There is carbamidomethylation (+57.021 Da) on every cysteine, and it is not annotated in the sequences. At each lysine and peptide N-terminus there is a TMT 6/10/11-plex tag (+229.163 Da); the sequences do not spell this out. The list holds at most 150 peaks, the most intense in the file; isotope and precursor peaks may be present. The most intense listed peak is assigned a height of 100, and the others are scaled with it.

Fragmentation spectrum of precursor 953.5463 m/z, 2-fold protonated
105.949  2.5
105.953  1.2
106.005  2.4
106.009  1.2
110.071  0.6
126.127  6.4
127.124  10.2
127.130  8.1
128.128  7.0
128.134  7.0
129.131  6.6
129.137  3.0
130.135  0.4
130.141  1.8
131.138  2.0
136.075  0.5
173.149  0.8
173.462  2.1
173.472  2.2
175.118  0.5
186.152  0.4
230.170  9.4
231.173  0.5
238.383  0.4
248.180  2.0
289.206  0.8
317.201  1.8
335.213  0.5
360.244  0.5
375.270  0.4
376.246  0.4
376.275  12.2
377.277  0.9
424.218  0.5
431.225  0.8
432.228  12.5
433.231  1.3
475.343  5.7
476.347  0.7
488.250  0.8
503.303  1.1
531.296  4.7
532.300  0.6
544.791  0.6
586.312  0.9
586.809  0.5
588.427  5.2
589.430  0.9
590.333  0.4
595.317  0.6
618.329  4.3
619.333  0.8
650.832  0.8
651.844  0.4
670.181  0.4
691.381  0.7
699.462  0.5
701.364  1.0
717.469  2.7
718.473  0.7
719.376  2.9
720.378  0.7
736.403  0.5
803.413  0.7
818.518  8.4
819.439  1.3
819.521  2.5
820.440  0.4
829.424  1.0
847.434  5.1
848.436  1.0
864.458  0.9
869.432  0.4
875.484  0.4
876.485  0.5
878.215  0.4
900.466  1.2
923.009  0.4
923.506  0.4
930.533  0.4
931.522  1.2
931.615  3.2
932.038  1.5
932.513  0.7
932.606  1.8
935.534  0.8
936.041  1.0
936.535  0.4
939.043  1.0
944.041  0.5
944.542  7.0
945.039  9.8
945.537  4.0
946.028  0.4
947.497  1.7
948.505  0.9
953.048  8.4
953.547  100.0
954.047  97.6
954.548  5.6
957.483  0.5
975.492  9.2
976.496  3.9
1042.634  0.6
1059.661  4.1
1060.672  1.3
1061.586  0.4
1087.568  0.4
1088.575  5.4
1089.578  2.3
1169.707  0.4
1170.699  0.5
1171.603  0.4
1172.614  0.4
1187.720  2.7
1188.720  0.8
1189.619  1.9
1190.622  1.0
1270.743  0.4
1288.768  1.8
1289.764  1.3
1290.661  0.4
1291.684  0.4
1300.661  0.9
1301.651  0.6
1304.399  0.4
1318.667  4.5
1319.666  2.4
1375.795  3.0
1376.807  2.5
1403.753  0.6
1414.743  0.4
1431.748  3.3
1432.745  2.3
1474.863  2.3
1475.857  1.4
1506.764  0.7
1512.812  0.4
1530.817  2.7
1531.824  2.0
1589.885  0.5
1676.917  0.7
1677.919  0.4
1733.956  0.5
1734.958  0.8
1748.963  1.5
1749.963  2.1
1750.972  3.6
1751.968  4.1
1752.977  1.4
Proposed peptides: {"SDVSTQQITELVK": "99%"}
Modified residues: only the fixed ones | Intensity explained: 86% | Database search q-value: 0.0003 | Protein: Ubiquitin carboxyl-terminal hydrolase-like protein (CTHT_0026420, G0S6J3) | Protein positions: 962-974 | Taxon: Chaetomium thermophilum
Peak assignments:
ion	m/z
y1	376.275
y2	475.343
y3	588.427
y4	717.469
y5	818.518
y7	1059.661
y8	1187.720
y9	1288.768
y10	1375.795
y11	1474.863
y12	1589.885
b1	317.201
b2	432.228
b3	531.296
b4	618.329
b5	719.376
b6	847.434
b7	975.492
b8	1088.575
b9	1189.619
b10	1318.667
b11	1431.748
b12	1530.817
y4-H2O	699.462
y7-NH3	1042.634
y8-H2O	1169.707
y8-NH3	1170.699
y9-H2O	1270.743
b5-H2O	701.364
b6-H2O	829.424
b7-H2O	957.483
b9-H2O	1171.603
b10-H2O	1300.661
b12-H2O	1512.812
a1	289.206
a3	503.303
a4	590.333
a5	691.381
a6	819.439
a7	947.497
a11	1403.753
prec-H2O 2+	944.542
prec-NH3 2+	945.039
prec 2+	953.547
cleaved tag	230.170
reporter ion	126.127
reporter ion	127.124
reporter ion	127.130
reporter ion	128.128
reporter ion	128.134
reporter ion	129.131
reporter ion	129.137
reporter ion	130.135
reporter ion	130.141
reporter ion	131.138
cleaved tag isotope	231.173
y1 isotope	377.277
b2 isotope	433.231
y2 isotope	476.347
b3 isotope	532.300
y3 isotope	589.430
b4 isotope	619.333
y4 isotope	718.473
b5 isotope	720.378
y5 isotope	819.521
a6 isotope	820.440
b6 isotope	848.436
prec-NH3 2+ isotope	945.537
a7 isotope	948.505
prec 2+ isotope	954.047
prec 2+ 2nd isotope	954.548
b7 isotope	976.496
y7 isotope	1060.672
b8 isotope	1089.578
b9-H2O isotope	1172.614
y8 isotope	1188.720
b9 isotope	1190.622
y9 isotope	1289.764
b10 isotope	1319.666
y10 isotope	1376.807
b11 isotope	1432.745
y11 isotope	1475.857
b12 isotope	1531.824

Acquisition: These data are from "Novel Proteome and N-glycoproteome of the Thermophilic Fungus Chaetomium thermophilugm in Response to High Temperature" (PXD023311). The sample under study is from Thermochaetoides thermophila. Sample conditions: strain: CGMCC 3.17990; material: mycelium; medium: CCM medium; time: 3 days growth; temperature: 30, 50 and 55 °C mixed in one TMT set; fraction: 18. Proteolysis: trypsin. Instrument = Q Exactive Plus; fragmentation = HCD.